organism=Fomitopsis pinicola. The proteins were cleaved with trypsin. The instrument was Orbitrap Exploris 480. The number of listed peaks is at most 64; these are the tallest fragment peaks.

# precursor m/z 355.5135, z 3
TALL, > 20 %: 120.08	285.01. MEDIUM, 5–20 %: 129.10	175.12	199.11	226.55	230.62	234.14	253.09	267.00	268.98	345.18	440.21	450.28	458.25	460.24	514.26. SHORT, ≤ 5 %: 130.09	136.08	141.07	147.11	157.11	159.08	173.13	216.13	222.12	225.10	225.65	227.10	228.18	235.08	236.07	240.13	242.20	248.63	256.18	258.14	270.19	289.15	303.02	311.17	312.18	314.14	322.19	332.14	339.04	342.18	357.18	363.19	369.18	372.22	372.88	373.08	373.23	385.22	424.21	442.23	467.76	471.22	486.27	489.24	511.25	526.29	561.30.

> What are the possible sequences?
EKEAFPESK
Certainty: secure, 99%

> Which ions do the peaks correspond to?
120.08  Imm-F
129.10  y1-H2O
130.09  y1-NH3
147.11  y1
216.13  y2-H2O
230.62  y4++
234.14  y2
240.13  b2-H2O
258.14  b2
314.14  int. PES
345.18  y3-H2O
363.19  y3
369.18  b3-H2O
440.21  b4-H2O
442.23  y4-H2O
460.24  y4

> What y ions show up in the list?
y1, y2, y3 and y4.

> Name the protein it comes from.
60S ribosomal protein L6 (FOMPIDRAFT_1022302, S8EKC1, Fomitopsis schrenkii), residues 188 to 196.

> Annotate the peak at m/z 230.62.
m/z 230.62 represents y4++, namely the last 4 residues (PESK), charge 2+.

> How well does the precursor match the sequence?
The calculated m/z equals 355.5135; accordingly, the error equals +0.1 ppm.